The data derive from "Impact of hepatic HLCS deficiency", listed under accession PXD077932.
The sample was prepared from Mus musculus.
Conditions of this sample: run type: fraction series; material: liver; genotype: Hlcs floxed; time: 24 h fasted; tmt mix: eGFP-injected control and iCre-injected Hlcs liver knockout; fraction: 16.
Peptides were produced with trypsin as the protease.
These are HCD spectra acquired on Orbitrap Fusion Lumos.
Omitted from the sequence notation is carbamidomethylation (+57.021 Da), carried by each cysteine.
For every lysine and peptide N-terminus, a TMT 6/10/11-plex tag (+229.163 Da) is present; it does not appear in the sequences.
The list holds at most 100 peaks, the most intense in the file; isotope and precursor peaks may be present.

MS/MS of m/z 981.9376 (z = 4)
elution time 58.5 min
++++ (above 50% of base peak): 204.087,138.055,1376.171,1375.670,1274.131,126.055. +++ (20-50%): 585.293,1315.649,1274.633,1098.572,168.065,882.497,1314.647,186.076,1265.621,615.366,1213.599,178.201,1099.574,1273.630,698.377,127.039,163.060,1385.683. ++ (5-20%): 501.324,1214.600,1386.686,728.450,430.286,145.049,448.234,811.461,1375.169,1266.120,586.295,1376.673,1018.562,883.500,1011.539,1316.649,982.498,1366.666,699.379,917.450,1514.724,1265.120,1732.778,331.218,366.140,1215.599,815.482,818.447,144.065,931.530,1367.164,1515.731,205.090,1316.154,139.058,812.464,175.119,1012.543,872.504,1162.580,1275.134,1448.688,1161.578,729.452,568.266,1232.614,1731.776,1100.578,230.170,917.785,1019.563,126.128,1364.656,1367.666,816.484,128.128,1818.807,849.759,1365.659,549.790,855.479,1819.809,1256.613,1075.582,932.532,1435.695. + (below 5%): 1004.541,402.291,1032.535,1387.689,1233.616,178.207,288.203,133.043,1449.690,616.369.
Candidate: TVAN[Glycan:HexNAc2Hex6]LSGCEATDSEALIHCLR, high
Modifications: an N-glycan of composition HexNAc2Hex6 on N4
Source protein: Pyrethroid hydrolase Ces2a (Ces2a, Q8QZR3)
Species: Mus musculus
Measured neutral mass: 3923.721 Da
What each peak is:
175.119	y1
288.203	y2
448.234	y3
585.293	y4
698.377	y5
811.461	y6
882.497	y7
1011.539	y8
1098.572	y9
549.790	y9(2+)
1213.599	y10
1314.647	y11
1385.683	y12
1514.724	y13
1731.776	y15
1818.807	y16
331.218	b1
430.286	b2
501.324	b3
615.366	b4
728.450	b5
815.482	b6
872.504	b7
1032.535	b8
1161.578	b9
1232.614	b10
1448.688	b12
568.266	y4-NH3
855.479	b7-NH3
1315.649	b11-H2O
402.291	a2
1004.541	a8
138.055	oxonium HexNAc fragment
144.065	oxonium HexNAc fragment
168.065	oxonium HexNAc-2H2O
186.076	oxonium HexNAc-H2O
204.087	oxonium HexNAc
366.140	oxonium HexHexNAc
1273.630	Y0(2+)
1375.169	Y1(2+)
133.043	imm. C(cam)
230.170	whole tag
126.128	tag reporter
128.128	tag reporter
139.058	oxonium HexNAc fragment isotope
205.090	oxonium HexNAc isotope
586.295	y4 isotope
616.369	b4 isotope
699.379	y5 isotope
729.452	b5 isotope
812.464	y6 isotope
816.484	b6 isotope
883.500	y7 isotope
1012.543	y8 isotope
1099.574	y9 isotope
1100.578	y9 2nd isotope
1162.580	b9 isotope
1214.600	y10 isotope
1215.599	y10 2nd isotope
1233.616	b10 isotope
1274.131	Y0(2+) isotope
1274.633	Y0(2+) 2nd isotope
1275.134	Y0(2+) 3rd isotope
1316.649	b11-H2O isotope
1386.686	y12 isotope
1387.689	y12 2nd isotope
1449.690	b12 isotope
1515.731	y13 isotope
1732.778	y15 isotope
1819.809	y16 isotope